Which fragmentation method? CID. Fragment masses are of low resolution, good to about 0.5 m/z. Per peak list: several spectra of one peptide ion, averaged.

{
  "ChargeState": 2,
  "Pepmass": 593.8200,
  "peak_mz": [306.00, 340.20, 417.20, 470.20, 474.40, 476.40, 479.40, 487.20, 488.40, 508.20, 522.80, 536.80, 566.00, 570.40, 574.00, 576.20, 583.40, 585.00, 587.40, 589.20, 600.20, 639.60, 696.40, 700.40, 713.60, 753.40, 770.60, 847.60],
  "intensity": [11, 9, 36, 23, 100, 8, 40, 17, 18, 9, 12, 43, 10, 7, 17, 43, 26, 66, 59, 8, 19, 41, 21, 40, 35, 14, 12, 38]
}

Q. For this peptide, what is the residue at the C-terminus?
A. Arginine, i.e. R.

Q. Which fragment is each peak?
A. y4 (417.20), y5 (474.40), y6 (587.40), y7 (700.40), y8 (847.60), y9++ (488.40), y10++ (536.80), b3 (340.20), b4 (487.20), b5 (600.20), b6 (713.60), b7 (770.60), y6-NH3 (570.40), b4-NH3 (470.20), b5-NH3 (583.40), b6-NH3 (696.40), b7-NH3 (753.40), p-H2O++ (585.00)

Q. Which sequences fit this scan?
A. NPQFILGGANR
Estimated confidence: near certain, 99%

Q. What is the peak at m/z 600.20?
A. It is b5 at m/z 600.20: the first 5 residues (NPQFI), charge 1+.